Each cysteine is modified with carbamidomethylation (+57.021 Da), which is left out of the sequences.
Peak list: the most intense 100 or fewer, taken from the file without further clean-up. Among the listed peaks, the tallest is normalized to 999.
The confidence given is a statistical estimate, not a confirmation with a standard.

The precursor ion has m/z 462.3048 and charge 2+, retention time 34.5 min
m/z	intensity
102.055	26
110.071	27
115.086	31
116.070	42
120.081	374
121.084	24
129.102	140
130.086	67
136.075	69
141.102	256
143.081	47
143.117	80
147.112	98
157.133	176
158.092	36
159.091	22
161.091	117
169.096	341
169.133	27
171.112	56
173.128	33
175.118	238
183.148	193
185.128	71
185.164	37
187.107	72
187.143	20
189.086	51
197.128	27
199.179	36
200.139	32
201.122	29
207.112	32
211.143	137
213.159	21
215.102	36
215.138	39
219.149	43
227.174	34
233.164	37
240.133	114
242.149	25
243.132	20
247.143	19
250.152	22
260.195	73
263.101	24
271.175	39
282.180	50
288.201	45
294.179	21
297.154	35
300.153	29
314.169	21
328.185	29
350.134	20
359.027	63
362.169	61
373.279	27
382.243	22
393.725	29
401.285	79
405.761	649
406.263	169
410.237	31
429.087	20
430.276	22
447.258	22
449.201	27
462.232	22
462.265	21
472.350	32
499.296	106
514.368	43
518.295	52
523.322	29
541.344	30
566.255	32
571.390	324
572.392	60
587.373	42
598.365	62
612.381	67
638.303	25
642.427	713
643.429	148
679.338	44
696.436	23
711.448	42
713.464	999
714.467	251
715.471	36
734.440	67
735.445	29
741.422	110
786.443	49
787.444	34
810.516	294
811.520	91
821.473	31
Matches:
1. LPAAGLLLR [0.99]
Modifications: none | Theoretical neutral mass: 922.5964 Da | Precursor mass error: -1.4 ppm | Explained intensity: 64% | Stretches of unproven order: none
Fragment assignments: 175.12 -> y1; 288.20 -> y2; 401.29 -> y3; 514.37 -> y4; 571.39 -> y5; 642.43 -> y6; 713.46 -> y7; 810.52 -> y8; 405.76 -> y8 2+; 211.14 -> b2; 282.18 -> b3; 410.24 -> b5; 523.32 -> b6; 158.09 -> y1-NH3; 271.18 -> y2-NH3; 696.44 -> y7-NH3; 183.15 -> a2; 382.24 -> a5; 115.09 -> int(AA-CO); 141.10 -> int(PA-CO); 143.08 -> int(AA); 143.12 -> int(GL-CO); 169.10 -> int(PA); 171.11 -> int(GL); 199.18 -> int(LL-CO); 227.17 -> int(LL); 240.13 -> int(PAA); 242.15 -> int(AGL); 297.15 -> int(PAAG); 406.26 -> y8 2+ isotope; 572.39 -> y5 isotope; 643.43 -> y6 isotope; 714.47 -> y7 isotope; 715.47 -> y7 2nd isotope; 811.52 -> y8 isotope

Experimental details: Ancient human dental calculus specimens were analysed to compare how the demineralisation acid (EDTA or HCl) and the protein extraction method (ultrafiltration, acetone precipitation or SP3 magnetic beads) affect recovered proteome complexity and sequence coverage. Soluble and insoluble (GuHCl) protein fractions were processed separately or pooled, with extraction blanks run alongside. Conditions of this sample: organism: Homo sapiens; material: ancient dental calculus; protein fraction: insoluble (GuHCl). The protein sample was treated with trypsin for digestion.